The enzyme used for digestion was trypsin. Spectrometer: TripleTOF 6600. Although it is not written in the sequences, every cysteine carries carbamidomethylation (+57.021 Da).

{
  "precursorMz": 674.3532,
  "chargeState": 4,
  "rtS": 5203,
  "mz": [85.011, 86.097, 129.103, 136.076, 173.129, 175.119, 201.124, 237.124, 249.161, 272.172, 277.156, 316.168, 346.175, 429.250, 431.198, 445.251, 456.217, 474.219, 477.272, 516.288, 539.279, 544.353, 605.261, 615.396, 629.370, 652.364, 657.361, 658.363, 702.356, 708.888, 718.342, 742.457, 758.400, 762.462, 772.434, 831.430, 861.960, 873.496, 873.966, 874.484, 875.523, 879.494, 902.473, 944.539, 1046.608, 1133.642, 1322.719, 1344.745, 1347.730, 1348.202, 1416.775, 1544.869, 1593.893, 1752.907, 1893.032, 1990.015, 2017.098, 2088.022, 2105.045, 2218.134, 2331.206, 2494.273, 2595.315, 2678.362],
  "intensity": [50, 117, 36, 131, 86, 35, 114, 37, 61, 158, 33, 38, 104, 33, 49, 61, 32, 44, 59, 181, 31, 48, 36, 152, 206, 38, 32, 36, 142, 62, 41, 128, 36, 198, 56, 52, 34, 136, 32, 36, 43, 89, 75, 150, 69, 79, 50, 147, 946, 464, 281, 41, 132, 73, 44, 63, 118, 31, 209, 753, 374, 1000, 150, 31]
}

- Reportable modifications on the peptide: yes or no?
  None.

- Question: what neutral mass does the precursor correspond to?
  That works out to 2693.384 Da: (m/z − 1.00728) × 4.

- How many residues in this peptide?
  Residue count: 23.

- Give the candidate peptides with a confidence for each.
  VTYLIDNESDKPWSGNLFAQLKR 99%

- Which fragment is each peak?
  175.119 y1+, 544.353 y4+, 615.396 y5+, 762.462 y6+, 1046.608 y9+, 1133.642 y10+, 1416.775 y12+, 708.888 y12++, 1544.869 y13+, 873.966 y15++, 1990.015 y17+, 2105.045 y18+, 702.356 y18+++, 2218.134 y19+, 2331.206 y20+, 2494.273 y21+, 2595.315 y22+, 201.124 b2+, 477.272 b4+, 2088.022 y18-NH3+, 346.175 b3-H2O+, 173.129 a2+, 249.161 int. YL-CO, 277.156 int. YL, 86.097 immonium L/I, 136.076 immonium Y

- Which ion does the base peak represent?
  The peak at m/z 2494.273 is assigned to y21+, which represents the last 21 residues (YLIDNESDKPWSGNLFAQLKR), charge 1+.

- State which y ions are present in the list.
  y1, y4, y5, y6, y9, y10, y12, y13, y15, y17, y18, y19, y20, y21 and y22.